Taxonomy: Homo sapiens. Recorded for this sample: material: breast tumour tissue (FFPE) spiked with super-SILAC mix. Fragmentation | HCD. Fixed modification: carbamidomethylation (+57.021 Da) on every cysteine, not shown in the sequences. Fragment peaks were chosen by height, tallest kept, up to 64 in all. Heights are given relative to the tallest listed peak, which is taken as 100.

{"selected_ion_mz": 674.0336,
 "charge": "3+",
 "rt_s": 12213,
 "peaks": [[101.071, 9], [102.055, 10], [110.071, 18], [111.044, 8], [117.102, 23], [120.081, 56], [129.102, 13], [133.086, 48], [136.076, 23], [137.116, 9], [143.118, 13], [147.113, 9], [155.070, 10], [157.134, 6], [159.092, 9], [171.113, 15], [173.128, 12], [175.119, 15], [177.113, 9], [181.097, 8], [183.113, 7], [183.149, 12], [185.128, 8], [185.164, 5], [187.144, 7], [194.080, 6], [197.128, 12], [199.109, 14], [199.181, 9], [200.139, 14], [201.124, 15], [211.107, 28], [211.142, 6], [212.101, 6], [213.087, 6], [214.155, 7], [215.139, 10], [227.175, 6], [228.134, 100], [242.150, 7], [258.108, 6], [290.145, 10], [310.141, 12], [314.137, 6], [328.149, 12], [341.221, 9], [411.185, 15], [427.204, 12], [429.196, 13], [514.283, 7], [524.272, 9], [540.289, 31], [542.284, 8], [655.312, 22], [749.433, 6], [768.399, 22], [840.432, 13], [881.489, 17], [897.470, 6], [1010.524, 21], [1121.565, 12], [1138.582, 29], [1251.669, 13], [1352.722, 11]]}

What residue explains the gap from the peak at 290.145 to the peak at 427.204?
The interval measures 137.059 and matches histidine (H), residue mass 137.059.

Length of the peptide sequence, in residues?
A total of 17 residues.

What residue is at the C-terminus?
The residue is aspartate (D).

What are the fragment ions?
290.145 y2 +RD; 427.204 y3 +H; 540.289 y4 +L; 655.312 y5 +D; 768.399 y6 +L; 881.489 y7 +L; 1010.524 y8 +E; 1138.582 y9 +Q; 1251.669 y10 +L; 1352.722 y11 +T; 840.432 y14²⁺ +PTE; 228.134 b2 +VQ; 341.221 b3 +L; 211.107 b2-NH3; 200.139 a2; 171.113 internal-PT-CO; 181.097 internal-PT-H2O; 187.144 internal-TL-CO; 197.128 internal-TL-H2O; 199.109 internal-PT; 199.181 internal-LL-CO; 214.155 internal-QL-CO; 215.139 internal-TL; 227.175 internal-LL; 242.150 internal-QL; 258.108 internal-QE; 310.141 internal-PTE-H2O; 328.149 internal-PTE; 429.196 internal-PTET; 542.284 internal-PTETL; 101.071 immonium Q; 102.055 immonium E; 110.071 immonium H

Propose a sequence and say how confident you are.
VQLPTETLQELLDLHRD (near certain)

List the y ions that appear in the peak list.
y2, y3, y4, y5, y6, y7, y8, y9, y10, y11 and y14.

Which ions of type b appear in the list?
b2 and b3.